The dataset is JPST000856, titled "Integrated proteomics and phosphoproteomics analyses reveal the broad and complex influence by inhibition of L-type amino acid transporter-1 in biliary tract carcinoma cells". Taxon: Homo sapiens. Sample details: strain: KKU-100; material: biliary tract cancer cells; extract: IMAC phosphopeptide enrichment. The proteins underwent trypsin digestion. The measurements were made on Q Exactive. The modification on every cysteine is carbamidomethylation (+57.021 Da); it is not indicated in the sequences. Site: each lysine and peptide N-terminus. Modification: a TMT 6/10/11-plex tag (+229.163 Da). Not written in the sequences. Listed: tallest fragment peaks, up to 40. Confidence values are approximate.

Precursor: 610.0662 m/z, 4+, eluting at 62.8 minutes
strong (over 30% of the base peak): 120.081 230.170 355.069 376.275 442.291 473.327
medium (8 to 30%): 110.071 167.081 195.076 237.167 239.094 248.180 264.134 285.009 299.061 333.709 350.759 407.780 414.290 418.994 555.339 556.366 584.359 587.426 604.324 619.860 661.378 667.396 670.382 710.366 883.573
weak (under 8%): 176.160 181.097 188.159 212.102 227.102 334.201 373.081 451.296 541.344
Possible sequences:
* KLNS[Phospho]PEETAFQT[Phospho]PK (0.98)
Mods: phosphorylation on S4 and phosphorylation on T12
Chemical formula: C94[13C]12H174N21[15N]3O36P2
Monoisotopic mass: 2436.2311 Da
Matched intensity: 61%
Taxon: Homo sapiens
Measured neutral mass: 2436.236 Da
Order not shown by the fragments: S4-E6, E7-T12
Fragment ions: 376.275 [y1] | 473.327 [y2] | 237.167 [y2^2] | 587.426 [b1] | 350.759 [b2^2] | 407.780 [b3^2] | 604.324 [b6^2] | 556.366 [y3-H3PO4] | 883.573 [b4-H3PO4] | 442.291 [b4-H3PO4^2] | 555.339 [b6-H3PO4^2] | 619.860 [b7-H3PO4^2] | 670.382 [b8-H3PO4^2] | 710.366 [b8-H2O^2] | 227.102 [internal PE] | 120.081 [Imm-F] | 230.170 [intact tag]